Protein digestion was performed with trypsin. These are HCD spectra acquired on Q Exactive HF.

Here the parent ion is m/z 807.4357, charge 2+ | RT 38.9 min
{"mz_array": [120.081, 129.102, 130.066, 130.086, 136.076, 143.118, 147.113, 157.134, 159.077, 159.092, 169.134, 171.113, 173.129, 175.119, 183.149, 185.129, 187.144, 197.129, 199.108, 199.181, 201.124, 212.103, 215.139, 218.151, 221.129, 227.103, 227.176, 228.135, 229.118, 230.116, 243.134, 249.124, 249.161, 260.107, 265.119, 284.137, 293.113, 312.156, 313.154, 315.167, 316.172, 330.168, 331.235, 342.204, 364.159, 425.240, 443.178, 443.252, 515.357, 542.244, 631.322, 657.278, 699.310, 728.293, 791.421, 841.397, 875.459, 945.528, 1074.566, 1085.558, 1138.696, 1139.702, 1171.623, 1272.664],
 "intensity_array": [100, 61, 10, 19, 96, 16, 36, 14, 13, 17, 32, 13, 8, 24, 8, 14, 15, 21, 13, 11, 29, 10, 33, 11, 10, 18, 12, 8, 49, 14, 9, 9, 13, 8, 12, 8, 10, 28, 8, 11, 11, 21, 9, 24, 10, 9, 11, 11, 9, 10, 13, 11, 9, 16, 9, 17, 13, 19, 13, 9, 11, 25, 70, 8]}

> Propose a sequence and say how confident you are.
IDLTPETDVDAILAK (99%)

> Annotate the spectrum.
129.102 y1-H2O; 130.086 y1-NH3; 147.113 y1; 201.124 a2; 218.151 y2; 229.118 b2; 312.156 DLT-H2O internal; 330.168 DLT internal; 331.235 y3; 342.204 b3; 425.240 b4-H2O; 443.178 PETD internal; 443.252 b4; 515.357 y5; 542.244 PETDV internal; 657.278 PETDVD internal; 945.528 y9; 1074.566 y10; 1171.623 y11; 1272.664 y12

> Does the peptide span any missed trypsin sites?
Missed cleavages: none.

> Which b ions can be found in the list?
b2, b3 and b4.

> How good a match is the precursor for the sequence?
Taking 807.4353 as the calculated m/z, the error equals +0.5 ppm.

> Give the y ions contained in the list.
y1, y2, y3, y5, y9, y10, y11 and y12.